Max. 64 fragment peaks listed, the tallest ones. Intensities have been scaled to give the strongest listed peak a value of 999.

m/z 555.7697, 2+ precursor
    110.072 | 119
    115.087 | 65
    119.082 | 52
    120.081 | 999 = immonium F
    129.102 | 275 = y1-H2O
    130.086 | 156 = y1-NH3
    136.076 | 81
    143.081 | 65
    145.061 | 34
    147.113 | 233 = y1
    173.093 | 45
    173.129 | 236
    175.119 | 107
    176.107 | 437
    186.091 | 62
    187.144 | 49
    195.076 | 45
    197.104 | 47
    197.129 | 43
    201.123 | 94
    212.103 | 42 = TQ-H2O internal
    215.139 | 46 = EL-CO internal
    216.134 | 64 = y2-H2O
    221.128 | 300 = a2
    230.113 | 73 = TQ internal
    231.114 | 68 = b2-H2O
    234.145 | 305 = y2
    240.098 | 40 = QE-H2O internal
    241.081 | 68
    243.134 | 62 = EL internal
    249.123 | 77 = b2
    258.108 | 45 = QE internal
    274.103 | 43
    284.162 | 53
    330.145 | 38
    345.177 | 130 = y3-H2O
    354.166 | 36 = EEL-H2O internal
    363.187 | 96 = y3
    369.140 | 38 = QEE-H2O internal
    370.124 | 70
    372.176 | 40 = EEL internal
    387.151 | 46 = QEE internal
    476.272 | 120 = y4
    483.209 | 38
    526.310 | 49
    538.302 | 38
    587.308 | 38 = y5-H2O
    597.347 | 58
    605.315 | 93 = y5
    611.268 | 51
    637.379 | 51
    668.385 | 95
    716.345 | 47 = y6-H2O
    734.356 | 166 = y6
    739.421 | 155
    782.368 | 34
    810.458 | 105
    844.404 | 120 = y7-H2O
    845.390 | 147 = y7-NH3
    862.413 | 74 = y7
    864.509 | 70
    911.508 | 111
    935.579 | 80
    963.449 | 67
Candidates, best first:
1) FTQEELESK: 0.99
Molecular formula: C48H75N11O19 | Bonds covered: 7 of 8 | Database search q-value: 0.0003 | Precursor neutral mass: 1109.525 Da | Residues the ladder does not order: F1-T2

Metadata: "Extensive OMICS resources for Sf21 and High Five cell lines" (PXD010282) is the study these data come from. Organisms in this study: Spodoptera frugiperda and Trichoplusia ni. The peptides come from proteins digested with trypsin. Processing: isotope clusters collapsed and converted to charge 1; other peaks left as measured.